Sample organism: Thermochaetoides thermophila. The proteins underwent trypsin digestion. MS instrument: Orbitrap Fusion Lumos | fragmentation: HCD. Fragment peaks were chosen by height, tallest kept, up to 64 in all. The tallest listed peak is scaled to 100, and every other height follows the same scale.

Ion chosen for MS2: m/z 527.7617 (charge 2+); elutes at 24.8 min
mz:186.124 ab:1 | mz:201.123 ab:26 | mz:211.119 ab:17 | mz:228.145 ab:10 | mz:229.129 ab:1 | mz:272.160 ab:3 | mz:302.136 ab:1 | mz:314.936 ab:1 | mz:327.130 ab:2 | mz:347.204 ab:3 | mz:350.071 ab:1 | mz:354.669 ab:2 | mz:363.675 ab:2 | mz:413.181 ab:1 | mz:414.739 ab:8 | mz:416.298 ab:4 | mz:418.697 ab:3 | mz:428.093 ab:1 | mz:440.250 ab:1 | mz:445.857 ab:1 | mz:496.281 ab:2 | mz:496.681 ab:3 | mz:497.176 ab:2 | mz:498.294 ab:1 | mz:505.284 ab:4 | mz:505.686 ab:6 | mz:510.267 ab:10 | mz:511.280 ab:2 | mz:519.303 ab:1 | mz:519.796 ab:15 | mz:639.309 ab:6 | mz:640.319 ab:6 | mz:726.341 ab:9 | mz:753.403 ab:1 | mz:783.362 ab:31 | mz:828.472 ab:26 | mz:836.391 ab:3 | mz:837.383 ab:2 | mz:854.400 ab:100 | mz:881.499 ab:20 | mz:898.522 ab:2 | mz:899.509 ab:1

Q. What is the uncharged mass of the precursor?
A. The m/z less the proton mass (1.00728), all multiplied by 2, is 1053.509 Da.

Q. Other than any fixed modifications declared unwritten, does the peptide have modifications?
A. None to report.

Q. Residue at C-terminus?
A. The residue is arginine (R).

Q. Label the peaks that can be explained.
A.
201.123,b2+
228.145,y2-H2O+
229.129,y2-NH3+
272.160,b3+
347.204,y3+
354.669,y6-H2O++
363.675,y6++
418.697,y8-H2O++
510.267,y4+
639.309,y5+
726.341,y6+
783.362,y7+
836.391,y8-H2O+
854.400,y8+

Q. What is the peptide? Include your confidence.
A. SIAGSEYTAR
Reliability: 99%

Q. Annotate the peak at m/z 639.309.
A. m/z 639.309 is identified as y5+, representing the last 5 residues (EYTAR), charge 1+.

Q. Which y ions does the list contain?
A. y3, y4, y5, y6, y7 and y8.